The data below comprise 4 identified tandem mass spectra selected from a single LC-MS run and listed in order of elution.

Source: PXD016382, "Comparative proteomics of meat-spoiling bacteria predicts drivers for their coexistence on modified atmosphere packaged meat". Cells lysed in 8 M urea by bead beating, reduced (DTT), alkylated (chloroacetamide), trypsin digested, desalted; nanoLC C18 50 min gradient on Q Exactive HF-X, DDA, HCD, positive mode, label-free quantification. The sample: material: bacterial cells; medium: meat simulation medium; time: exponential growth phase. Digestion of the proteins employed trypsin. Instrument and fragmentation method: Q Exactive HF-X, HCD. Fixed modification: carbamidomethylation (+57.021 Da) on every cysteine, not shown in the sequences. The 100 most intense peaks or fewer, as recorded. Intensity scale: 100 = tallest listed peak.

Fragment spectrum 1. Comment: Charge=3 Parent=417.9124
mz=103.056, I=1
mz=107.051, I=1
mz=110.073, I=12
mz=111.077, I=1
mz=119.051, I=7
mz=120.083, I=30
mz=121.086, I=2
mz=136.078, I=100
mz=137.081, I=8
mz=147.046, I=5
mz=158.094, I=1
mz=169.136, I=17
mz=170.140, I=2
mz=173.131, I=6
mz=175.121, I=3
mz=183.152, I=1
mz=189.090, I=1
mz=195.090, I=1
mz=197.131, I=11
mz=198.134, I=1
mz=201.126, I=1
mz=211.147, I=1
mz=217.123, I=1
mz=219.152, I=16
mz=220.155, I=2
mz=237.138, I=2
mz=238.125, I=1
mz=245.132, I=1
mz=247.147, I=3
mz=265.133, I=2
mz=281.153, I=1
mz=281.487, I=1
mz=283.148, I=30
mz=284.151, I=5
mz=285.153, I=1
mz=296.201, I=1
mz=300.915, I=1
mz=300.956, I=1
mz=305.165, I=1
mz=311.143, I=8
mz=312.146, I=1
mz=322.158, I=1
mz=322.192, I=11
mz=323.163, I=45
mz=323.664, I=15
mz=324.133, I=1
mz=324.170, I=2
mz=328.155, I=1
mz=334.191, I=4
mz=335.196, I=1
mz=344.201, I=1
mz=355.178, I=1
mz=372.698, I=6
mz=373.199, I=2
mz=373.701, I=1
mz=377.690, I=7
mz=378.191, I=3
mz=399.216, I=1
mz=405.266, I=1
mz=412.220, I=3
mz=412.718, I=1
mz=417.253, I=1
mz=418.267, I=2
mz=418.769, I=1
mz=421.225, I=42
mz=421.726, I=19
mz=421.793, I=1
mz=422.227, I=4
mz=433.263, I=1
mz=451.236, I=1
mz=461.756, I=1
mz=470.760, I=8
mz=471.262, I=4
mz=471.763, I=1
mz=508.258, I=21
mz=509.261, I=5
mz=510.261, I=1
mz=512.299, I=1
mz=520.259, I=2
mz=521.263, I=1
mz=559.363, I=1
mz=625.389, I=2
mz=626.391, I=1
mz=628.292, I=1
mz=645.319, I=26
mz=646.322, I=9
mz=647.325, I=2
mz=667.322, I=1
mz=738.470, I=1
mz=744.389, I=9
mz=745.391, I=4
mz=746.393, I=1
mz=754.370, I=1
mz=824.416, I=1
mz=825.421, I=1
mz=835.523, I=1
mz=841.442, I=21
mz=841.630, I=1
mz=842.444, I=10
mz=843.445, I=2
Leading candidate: SISEPLLISHR [probable, 90%]
Observed mass: 1250.715 Da
Marked peaks: 110.073: immonium H | 111.077: immonium H iso1 | 158.094: y1-17 | 173.131: a2 | 175.121: y1 | 201.126: b2 | 322.192: y8^3+ | 399.216: y3 | 512.299: y4 | 625.389: y5 | 626.391: y5 iso1 | 738.470: y6 | 835.523: y7

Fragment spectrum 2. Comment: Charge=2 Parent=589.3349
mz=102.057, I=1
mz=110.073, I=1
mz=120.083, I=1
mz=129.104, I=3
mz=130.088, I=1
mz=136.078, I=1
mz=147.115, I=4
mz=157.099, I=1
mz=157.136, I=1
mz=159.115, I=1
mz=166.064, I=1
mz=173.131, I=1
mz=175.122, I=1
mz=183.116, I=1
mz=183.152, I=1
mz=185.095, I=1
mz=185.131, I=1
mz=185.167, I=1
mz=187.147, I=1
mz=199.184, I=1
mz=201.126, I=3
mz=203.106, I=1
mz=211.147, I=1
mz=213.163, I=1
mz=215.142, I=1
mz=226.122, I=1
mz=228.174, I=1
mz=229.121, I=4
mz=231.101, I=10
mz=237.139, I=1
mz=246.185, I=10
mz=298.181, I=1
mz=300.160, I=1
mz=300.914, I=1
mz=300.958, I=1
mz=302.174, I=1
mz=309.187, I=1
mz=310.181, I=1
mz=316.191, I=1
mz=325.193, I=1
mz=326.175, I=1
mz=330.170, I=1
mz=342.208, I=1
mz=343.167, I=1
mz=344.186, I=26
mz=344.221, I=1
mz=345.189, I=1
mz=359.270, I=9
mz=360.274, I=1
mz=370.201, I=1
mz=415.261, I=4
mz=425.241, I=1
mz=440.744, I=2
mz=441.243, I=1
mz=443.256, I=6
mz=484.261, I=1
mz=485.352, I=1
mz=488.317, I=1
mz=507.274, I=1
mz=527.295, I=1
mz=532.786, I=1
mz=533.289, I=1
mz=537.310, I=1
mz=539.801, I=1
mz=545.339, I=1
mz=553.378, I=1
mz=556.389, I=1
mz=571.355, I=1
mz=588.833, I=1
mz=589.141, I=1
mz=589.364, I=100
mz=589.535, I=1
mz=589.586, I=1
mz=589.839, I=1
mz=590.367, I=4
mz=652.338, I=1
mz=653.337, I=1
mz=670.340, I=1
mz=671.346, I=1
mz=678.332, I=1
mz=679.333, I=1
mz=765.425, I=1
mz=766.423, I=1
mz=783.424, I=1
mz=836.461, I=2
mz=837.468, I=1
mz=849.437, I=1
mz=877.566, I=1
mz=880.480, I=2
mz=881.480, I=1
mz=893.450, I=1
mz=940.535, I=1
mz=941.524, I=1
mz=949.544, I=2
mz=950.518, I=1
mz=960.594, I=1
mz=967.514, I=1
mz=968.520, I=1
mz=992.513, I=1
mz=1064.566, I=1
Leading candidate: IPSPIYGFQR [probable, 90%]
Observed mass: 1176.655 Da
Marked peaks: 120.083: immonium F | 136.078: immonium Y | 175.122: y1 | 183.152: a2 | 211.147: b2 | 298.181: b3 | 440.744: y7^2+ | 441.243: y7^2+ iso1 | 484.261: y8^2+ | 507.274: y4 | 532.786: y9^2+ | 533.289: y9^2+ iso1 | 670.340: y5 | 671.346: y5 iso1 | 783.424: y6 | 880.480: y7 | 881.480: y7 iso1 | 967.514: y8 | 968.520: y8 iso1 | 1064.566: y9

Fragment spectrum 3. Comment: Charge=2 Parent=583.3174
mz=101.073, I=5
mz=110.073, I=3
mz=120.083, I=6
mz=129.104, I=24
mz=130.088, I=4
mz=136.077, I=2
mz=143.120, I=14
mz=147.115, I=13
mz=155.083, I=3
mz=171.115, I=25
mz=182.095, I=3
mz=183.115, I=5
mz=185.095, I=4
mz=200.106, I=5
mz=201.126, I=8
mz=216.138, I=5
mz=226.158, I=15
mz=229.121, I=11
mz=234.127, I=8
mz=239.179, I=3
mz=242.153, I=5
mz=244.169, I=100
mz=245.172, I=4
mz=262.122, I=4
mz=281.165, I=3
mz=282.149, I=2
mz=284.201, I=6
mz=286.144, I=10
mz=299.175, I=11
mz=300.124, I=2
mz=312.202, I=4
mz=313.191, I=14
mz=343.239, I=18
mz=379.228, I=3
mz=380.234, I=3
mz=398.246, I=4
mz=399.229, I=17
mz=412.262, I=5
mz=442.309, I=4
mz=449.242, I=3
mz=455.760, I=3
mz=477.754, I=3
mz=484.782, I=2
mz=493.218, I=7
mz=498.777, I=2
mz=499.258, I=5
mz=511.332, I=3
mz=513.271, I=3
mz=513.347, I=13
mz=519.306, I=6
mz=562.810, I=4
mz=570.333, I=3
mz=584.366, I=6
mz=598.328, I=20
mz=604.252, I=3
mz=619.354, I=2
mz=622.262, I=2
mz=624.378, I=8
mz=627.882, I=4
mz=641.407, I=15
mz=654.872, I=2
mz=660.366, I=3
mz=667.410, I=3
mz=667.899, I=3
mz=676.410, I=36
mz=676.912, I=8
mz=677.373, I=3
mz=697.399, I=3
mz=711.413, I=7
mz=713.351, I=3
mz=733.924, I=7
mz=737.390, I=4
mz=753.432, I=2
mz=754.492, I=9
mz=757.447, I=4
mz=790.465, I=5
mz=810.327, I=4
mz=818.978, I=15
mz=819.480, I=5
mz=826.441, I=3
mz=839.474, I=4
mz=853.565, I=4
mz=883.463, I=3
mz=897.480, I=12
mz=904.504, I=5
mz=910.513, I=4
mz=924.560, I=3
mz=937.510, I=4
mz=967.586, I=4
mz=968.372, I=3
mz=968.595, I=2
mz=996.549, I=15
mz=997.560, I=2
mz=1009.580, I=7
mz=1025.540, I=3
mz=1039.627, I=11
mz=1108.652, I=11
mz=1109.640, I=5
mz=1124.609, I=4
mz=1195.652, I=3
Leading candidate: LDSLDFNLTK [probable, 85%]; alternatively other [outside chance, 15%]
Observed mass: 1164.620 Da
Marked peaks: 120.083: immonium F | 130.088: y1-17 | 147.115: y1 | 201.126: a2 | 229.121: b2 | 343.239: y3-18 | 737.390: y6 | 937.510: y8

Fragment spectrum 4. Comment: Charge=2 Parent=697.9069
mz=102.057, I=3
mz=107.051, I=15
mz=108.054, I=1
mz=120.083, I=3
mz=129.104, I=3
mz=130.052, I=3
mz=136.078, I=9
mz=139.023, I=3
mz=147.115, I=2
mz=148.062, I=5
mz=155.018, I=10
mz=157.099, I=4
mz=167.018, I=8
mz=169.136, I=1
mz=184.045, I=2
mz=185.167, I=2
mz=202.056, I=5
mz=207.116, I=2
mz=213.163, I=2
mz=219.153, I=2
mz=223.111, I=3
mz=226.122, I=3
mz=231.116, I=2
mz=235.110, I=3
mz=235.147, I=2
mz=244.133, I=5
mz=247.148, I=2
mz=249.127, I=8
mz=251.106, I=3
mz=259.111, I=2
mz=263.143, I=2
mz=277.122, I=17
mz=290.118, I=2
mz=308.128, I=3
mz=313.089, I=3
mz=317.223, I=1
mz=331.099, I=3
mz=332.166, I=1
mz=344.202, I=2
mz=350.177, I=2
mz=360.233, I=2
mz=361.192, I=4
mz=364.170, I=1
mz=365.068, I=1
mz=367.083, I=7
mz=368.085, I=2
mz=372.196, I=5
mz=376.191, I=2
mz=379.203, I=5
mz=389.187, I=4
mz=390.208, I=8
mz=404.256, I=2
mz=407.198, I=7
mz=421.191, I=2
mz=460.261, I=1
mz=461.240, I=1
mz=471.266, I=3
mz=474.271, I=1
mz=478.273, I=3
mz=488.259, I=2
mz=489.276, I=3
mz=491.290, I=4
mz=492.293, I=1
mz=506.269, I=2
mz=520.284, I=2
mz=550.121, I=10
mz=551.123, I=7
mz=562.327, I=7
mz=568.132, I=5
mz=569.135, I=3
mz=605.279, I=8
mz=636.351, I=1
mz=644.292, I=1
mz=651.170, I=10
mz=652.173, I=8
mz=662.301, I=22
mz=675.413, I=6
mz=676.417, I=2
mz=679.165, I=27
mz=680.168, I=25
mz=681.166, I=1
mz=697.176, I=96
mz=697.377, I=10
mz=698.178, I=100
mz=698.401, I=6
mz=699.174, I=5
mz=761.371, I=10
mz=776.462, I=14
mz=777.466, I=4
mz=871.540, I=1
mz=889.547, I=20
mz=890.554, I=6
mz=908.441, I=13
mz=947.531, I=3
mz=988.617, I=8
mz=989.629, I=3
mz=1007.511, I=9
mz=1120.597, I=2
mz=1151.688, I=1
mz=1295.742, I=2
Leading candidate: VGSYVLTIASSGLK [secure, 99%]
Observed mass: 1393.799 Da
Marked peaks: 129.104: a2 | 136.078: immonium Y | 147.115: y1 | 157.099: b2 | 226.122: b3-18 | 244.133: b3 | 290.118: int(GSY-18) | 308.128: int(GSY) | 317.223: y3 | 332.166: int(SYV-18) | 350.177: int(SYV) | 379.203: a4 | 389.187: b4-18 | 404.256: y4 | 407.198: b4 | 478.273: a5 | 488.259: b5-18 | 491.290: y5 | 492.293: y5 iso1 | 506.269: b5 | 562.327: y6 | 675.413: y7 | 676.417: y7 iso1 | 776.462: y8 | 777.466: y8 iso1 | 871.540: y9-18 | 889.547: y9 | 890.554: y9 iso1 | 988.617: y10 | 1151.688: y11 | 1295.742: y13
Probably co-isolated: EFIVFVGPSGCGK, charge 2, m/z 698.86; its peaks: 277.122: b2 | 364.170: y3 | 390.208: b3 | 421.191: y4 | 489.276: b4 | 605.279: y6 | 636.351: b5 | 662.301: y7 | 761.371: y8 | 908.441: y9 | 1007.511: y10 | 1120.597: y11